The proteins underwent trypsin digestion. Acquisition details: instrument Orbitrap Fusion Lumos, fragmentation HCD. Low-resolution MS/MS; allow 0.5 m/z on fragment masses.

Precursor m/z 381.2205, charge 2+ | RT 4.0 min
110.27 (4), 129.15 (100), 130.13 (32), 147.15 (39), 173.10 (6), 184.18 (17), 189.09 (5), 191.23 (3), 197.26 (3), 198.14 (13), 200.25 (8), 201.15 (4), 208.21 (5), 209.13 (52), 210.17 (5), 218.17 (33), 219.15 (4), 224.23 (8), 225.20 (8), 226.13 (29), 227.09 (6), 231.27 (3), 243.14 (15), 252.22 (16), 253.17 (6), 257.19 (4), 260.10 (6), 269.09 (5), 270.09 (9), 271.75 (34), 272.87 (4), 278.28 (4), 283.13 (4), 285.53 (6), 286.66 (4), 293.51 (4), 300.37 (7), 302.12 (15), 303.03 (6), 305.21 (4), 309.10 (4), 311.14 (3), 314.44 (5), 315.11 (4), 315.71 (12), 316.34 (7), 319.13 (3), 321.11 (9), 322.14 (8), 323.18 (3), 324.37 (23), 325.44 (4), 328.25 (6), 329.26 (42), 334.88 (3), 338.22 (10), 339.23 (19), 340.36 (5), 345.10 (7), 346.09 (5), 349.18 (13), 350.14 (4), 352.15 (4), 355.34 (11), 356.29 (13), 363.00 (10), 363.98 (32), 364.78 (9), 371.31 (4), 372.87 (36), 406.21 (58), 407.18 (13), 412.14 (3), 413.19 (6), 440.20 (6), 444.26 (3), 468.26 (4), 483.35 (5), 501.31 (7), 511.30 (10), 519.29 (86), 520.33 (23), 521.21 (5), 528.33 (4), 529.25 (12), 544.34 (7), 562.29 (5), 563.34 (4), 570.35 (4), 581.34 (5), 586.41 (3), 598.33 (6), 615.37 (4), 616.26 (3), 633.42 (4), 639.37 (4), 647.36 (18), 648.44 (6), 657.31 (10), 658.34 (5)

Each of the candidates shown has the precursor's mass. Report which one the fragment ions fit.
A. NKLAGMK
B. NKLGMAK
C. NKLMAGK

Candidate B, NKLGMAK.

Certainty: 0.99
Peak labels:
129.15  y1-H2O
147.15  y1
218.17  y2
225.20  b2-H2O
226.13  b2-NH3
243.14  b2
324.37  y6++
328.25  a3
338.22  b3-H2O
339.23  b3-NH3
349.18  y3
350.14  y3 isotope
356.29  b3
406.21  y4
407.18  y4 isotope
413.19  b4
519.29  y5
520.33  y5 isotope
544.34  b5
598.33  b6-NH3
615.37  b6
647.36  y6
648.44  y6 isotope